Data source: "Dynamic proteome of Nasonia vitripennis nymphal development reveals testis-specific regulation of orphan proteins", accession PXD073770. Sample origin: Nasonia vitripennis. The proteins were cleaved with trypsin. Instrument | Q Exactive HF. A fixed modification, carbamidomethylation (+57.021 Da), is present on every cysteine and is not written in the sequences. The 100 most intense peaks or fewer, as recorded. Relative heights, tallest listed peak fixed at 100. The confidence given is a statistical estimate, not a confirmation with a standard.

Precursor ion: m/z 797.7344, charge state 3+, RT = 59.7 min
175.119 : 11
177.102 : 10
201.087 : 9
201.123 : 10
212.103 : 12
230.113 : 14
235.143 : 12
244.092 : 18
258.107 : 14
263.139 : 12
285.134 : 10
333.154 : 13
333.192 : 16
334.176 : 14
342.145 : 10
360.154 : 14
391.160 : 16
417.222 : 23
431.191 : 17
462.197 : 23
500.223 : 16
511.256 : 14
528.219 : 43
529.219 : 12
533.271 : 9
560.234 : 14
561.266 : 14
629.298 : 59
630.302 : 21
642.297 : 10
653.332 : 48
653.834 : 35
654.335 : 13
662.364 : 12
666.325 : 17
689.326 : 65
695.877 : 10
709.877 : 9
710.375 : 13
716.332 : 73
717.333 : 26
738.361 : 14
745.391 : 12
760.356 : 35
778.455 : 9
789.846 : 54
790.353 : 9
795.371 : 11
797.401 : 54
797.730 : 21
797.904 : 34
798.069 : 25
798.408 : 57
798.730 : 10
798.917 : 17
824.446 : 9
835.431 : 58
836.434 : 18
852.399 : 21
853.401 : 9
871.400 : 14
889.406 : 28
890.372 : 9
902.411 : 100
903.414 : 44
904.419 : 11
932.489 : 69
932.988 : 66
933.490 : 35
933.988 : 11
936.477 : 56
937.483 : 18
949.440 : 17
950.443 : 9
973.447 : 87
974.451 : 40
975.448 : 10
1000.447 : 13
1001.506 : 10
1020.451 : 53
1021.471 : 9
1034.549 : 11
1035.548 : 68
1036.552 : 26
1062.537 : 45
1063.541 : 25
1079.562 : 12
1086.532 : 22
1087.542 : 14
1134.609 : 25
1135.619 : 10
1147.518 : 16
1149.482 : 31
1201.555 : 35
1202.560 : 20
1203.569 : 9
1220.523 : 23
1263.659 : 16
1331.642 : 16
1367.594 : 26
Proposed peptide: NEFHPIGGPIKDIAWSPDNQR
Confidence: 99%
Mods: none | Error: +1.9 ppm | Intensity explained: 53% | Measured neutral mass: 2390.181 Da | Stretches of unproven order: N1-E2, P5-I6, P17-D18, N19-Q20
Fragment matches:
y1	175.119
y3	417.222
y5	629.298
y6	716.332
y7	902.411
y8	973.447
y9	1086.532
y10	1201.555
y17^2+	932.489
b2	244.092
b3	391.160
b4	528.219
b6	738.361
b7	795.371
b8	852.399
b9	949.440
b10	1062.537
b12^2+	653.332
b13^2+	709.877
b14^2+	745.391
a4	500.223
precursor^3+	797.730
internal GGP	212.103
internal FH	285.134
b4 iso1	529.219
y5 iso1	630.302
b12^2+ iso1	653.834
b12^2+ iso2	654.335
b13^2+ iso1	710.375
y6 iso1	717.333
precursor^3+ iso1	798.069
precursor^3+ iso2	798.408
b8 iso1	853.401
y7 iso1	903.414
y7 iso2	904.419
y17^2+ iso1	932.988
y17^2+ iso2	933.490
y17^2+ iso3	933.988
b9 iso1	950.443
y8 iso1	974.451
y8 iso2	975.448
b10 iso1	1063.541
y9 iso1	1087.542
y10 iso1	1202.560
y10 iso2	1203.569
Looks chimeric with: GFQEVVTPNIYNSK/2 at m/z 798.40, with b3 333.154, b4 462.197, b5 561.266, y7 835.431, y8 936.477, y9 1035.548, y10 1134.609, y11 1263.659